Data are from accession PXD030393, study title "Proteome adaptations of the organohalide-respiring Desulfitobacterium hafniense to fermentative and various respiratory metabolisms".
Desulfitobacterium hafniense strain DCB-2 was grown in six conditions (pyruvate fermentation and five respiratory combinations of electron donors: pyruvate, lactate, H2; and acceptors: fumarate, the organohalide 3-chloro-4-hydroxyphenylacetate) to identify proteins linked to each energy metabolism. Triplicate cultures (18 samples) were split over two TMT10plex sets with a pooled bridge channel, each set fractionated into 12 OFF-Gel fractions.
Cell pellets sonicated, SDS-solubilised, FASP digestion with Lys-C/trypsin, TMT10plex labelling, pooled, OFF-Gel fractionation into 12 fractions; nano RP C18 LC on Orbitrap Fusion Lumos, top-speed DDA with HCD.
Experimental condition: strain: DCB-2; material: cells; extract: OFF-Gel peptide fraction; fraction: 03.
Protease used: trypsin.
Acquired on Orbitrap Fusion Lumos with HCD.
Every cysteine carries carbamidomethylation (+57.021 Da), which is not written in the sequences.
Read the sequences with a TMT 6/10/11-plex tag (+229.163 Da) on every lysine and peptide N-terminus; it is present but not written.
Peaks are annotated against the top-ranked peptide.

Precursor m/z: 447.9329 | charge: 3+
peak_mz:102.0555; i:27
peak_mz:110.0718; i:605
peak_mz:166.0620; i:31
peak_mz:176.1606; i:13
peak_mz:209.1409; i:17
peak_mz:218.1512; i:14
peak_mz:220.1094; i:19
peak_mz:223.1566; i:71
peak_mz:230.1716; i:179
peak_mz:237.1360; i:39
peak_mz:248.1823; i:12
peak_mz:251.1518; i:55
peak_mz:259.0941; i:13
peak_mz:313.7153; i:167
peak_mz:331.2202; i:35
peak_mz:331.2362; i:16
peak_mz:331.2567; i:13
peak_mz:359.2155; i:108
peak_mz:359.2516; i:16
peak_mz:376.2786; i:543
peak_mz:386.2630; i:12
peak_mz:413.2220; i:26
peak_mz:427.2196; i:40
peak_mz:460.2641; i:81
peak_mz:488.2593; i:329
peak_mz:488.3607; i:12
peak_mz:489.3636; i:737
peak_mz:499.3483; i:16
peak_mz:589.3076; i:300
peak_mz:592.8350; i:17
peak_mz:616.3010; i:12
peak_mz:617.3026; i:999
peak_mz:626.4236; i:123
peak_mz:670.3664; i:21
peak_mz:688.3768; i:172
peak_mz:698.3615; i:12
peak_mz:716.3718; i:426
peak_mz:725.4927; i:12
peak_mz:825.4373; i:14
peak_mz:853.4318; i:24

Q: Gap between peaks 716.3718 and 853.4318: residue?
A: Observed difference: 137.0600. Matching residue: histidine (H). Residue mass: 137.0589.

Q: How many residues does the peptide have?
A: 7 residues long.

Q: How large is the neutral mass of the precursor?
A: Multiplying (m/z − 1.00728) by 3 gives a neutral mass of 1340.777 Da.

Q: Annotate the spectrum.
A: {"102.0555": "immonium E", "110.0718": "immonium H", "209.1409": "internal VH-28", "223.1566": "internal HL-28", "230.1716": "intact tag", "237.1360": "internal VH", "251.1518": "internal HL", "259.0941": "internal EE", "313.7153": "y3^2", "331.2202": "a1", "359.2155": "b1", "359.2516": "y1-17", "376.2786": "y1", "427.2196": "b5^2", "460.2641": "a2", "488.2593": "b2", "489.3636": "y2", "589.3076": "a3", "617.3026": "b3", "626.4236": "y3", "688.3768": "a4", "698.3615": "b4-18", "716.3718": "b4", "725.4927": "y4", "825.4373": "a5", "853.4318": "b5"}

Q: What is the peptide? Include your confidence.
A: EEEVHLK [secure, 99%]

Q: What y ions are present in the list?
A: y1, y2, y3 and y4.

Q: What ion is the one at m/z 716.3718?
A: The peak at m/z 716.3718 is the ion b4, which here means the first 4 residues (EEEV), charge 1+.

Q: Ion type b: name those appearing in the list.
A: b1, b2, b3, b4 and b5.